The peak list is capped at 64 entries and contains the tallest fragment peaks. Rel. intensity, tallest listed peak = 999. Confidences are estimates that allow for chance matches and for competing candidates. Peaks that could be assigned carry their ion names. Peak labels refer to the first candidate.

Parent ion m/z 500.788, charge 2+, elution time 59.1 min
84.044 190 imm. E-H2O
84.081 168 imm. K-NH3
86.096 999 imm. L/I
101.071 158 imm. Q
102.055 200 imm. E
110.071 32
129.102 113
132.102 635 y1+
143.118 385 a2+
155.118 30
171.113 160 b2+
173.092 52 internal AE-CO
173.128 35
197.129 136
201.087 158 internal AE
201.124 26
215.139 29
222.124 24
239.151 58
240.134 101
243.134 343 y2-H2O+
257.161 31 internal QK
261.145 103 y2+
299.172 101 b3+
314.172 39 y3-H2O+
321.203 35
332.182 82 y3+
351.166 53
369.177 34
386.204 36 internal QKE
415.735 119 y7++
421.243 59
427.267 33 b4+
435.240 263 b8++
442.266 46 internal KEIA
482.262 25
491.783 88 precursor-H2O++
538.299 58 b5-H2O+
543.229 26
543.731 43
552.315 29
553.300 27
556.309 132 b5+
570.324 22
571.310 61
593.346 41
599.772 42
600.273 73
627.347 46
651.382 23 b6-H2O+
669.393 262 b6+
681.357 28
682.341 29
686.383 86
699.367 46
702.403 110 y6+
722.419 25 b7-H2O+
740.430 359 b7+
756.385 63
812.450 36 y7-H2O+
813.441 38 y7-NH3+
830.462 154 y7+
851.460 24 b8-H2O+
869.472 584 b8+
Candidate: GLQKEIAEL (0.99)
Mods: none; Molecular formula: C44H77N11O15; Calculated monoisotopic mass: 999.5601 Da; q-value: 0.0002; Source protein: Fos-related antigen 2 (FOSL2, P15408); Position in protein: 165-173; Organism: Homo sapiens; Order not fixed by the main ion series: G1-L2

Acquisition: The sample under study is from Homo sapiens. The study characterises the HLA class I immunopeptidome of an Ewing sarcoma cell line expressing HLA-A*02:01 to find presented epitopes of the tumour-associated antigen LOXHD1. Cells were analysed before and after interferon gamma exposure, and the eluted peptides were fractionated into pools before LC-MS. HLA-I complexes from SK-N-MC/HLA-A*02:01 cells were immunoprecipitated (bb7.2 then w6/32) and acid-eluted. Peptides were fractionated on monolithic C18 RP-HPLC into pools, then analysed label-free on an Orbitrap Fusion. Sample conditions: run type: fraction series; strain: SK-N-MC expressing HLA-A*02:01; material: cells; health: Ewing sarcoma; treatment: interferon gamma; dose: 100 IU/mL; time: 24 h; extract: HLA class I peptides (bb7.2 immunoprecipitation); fraction: 2. Note that the peptides were measured with no protease digestion. The fragmentation method was HCD, and the measurements were made on Orbitrap Fusion.